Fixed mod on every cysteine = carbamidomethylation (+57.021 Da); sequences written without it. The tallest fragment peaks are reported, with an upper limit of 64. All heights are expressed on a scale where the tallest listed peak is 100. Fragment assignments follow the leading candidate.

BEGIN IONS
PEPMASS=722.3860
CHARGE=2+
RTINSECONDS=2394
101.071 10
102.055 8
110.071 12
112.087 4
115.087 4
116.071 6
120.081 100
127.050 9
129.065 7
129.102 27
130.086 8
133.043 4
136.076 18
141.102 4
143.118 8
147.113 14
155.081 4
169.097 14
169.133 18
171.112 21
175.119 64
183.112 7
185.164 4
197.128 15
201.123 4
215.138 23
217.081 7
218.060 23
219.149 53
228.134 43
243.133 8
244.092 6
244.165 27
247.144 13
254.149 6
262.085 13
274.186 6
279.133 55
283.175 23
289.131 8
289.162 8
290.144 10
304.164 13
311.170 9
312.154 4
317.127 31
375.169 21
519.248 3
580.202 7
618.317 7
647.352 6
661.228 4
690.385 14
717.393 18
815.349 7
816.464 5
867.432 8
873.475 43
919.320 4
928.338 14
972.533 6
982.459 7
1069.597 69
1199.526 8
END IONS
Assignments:
m/z 102.055: imm E
m/z 112.087: imm R-NH3
m/z 143.118: a2
m/z 171.112: b2
m/z 175.119: y1
m/z 228.134: b3
m/z 254.149: internal PVG
m/z 262.085: internal GGM(ox)
m/z 289.162: y2
m/z 311.170: b4-CH4SO
m/z 375.169: b4
m/z 519.248: y4
m/z 618.317: y5
m/z 690.385: parent-CH4SO^2+
m/z 717.393: y6
m/z 816.464: y7
m/z 873.475: y8
m/z 972.533: y9
m/z 1069.597: y10
Possible sequences:
  LGGM(ox)PVGVVVTENR | almost certain
Intensity explained: 36%
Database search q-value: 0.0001
Protein: Acetyl-CoA carboxylase (PANT1444_LOCUS14219, A0A7S0EWT1)
Position in protein: 1034-1047
Taxon: Phaeocystis antarctica
Order not fixed by the main ion series: L1-G2, T11-E12

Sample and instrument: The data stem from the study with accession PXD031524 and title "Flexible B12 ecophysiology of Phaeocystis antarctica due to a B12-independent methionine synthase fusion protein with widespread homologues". Sample origin: Phaeocystis antarctica. Digestion protease: trypsin. Spectra were acquired on Q Exactive.